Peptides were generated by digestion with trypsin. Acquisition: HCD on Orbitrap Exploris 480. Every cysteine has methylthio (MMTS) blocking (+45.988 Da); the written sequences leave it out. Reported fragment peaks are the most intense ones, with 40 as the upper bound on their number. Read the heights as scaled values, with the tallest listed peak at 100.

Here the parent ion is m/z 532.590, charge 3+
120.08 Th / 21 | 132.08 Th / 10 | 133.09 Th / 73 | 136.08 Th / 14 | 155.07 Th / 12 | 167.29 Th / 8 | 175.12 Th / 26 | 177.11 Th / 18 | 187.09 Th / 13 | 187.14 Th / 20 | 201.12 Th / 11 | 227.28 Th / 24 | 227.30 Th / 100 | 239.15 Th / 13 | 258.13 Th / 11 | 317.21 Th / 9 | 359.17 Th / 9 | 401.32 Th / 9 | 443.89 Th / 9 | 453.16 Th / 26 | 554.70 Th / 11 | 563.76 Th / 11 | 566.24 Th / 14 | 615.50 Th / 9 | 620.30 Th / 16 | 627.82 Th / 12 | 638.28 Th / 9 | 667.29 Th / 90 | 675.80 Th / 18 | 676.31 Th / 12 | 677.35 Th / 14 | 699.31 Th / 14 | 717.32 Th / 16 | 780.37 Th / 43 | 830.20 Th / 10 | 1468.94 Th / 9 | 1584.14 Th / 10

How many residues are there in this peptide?
The peptide is 13 residues long.

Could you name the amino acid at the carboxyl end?
Arginine, symbol R.

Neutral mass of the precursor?
The expression (m/z − 1.00728) × 3 evaluates to 1594.748 Da.

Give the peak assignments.
175.12: y1, 453.16: y3, 566.24: y4, 667.29: y5, 780.37: y6, 258.13: b2, 717.32: b6, 699.31: b6-H2O

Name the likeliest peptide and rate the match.
AWTTQEVITLCER - almost certain

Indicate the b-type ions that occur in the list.
b2 and b6.

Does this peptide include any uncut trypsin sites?
No missed cleavages.

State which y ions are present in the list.
y1, y3, y4, y5 and y6.

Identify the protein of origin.
Protein HIGH CHLOROPHYLL FLUORESCENCE PHENOTYPE 244, chloroplastic (HCF244, O65502), residues 285 to 297; number of other genes with the same peptide: 1.